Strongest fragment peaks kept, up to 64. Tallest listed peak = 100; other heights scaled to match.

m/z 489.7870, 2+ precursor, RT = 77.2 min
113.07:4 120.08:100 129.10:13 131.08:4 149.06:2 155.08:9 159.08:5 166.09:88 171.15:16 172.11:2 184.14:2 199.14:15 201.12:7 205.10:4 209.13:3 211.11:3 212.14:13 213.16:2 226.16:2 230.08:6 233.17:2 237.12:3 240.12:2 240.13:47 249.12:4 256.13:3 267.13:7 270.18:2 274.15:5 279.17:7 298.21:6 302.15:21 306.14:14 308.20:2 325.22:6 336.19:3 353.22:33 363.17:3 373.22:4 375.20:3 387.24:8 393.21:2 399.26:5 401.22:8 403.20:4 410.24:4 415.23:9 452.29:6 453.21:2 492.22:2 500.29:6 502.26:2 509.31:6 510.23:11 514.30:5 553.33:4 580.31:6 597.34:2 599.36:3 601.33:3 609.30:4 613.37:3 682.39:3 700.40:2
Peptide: VVVTPGFLF
Conf.: 0.99
Modified residues: none; Elemental formula: C50H75N9O11; Calculated mass: 977.5586 Da; Bond coverage: 6 of 8; Measured neutral mass: 977.559 Da; Order taken from the database: P5-G6
Assigned peaks: imm(F) (120.08), internal PG (155.08), y1+ (166.09), a2+ (171.15), b2+ (199.14), internal VT (201.12), internal GF (205.10), internal TPG (256.13), y2+ (279.17), b3+ (298.21), internal PGF (302.15), b4+ (399.26), internal TPGF (403.20), internal PGFL (415.23), b6+ (553.33), y5+ (580.31), b7-H2O+ (682.39), b7+ (700.40)

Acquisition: The sample was digested using trypsin. Instrument used: Orbitrap Exploris 480. Fragmentation used: HCD.